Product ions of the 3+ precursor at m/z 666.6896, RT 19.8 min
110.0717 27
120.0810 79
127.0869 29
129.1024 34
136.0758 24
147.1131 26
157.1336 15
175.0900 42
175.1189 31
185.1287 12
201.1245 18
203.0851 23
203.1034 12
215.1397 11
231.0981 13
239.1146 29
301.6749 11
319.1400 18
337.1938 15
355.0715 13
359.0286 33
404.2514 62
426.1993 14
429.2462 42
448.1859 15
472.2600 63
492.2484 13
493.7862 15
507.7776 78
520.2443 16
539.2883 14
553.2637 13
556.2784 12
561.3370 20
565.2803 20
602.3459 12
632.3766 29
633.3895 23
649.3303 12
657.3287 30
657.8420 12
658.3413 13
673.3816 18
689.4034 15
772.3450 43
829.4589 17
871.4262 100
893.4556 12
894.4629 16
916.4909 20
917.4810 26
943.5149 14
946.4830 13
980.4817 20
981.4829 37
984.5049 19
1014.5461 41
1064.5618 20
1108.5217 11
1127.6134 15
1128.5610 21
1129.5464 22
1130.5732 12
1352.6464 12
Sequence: THLLHAVGNAIVDNNPNAK (confidence 0.99)
PTMs: none | Chemical formula: C86H140N28O27 | Monoisotopic mass: 1997.0443 Da | Precursor error: +1.3 ppm | Share of listed intensity explained: 45% | Bonds covered: 11 of 18 | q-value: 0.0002 | Source protein: Chromosomal replication initiator protein DnaA (dnaA, Q9KVX6) | Protein positions: 179-197 | Residues whose order the peaks leave open: T1-H2, L3-H5, V7-G8, P16-A18
Annotated peaks: 110.07: imm(H); 129.10: y1-H2O; 147.11: y1; 157.13: AI-CO internal; 185.13: AI internal; 201.12: y2-NH3; 239.11: b2; 301.67: b5++; 337.19: b6++; 429.25: y4; 472.26: b9++; 507.78: b10++; 602.35: b5; 657.33: y6; 673.38: b6; 772.35: y7; 829.46: b8; 871.43: y8; 917.48: b18-H2O++; 943.51: b9; 984.50: y9; 1014.55: b10; 1127.61: b11
Further peaks fit a co-eluting peptide: AMFSNM[Oxidation]ASSLVR (2+), giving 175.12: y1; 203.09: b2; 561.34: y5; 632.38: y6; 893.46: y8; 980.48: y9

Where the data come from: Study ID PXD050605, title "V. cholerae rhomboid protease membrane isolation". Organism of origin: Vibrio cholerae O1 biovar El Tor str. N16961. Conditions of this sample: strain: N16961; material: membrane fraction; fraction: gel band 10. enzyme=trypsin. MS/MS acquired on Orbitrap Fusion Lumos.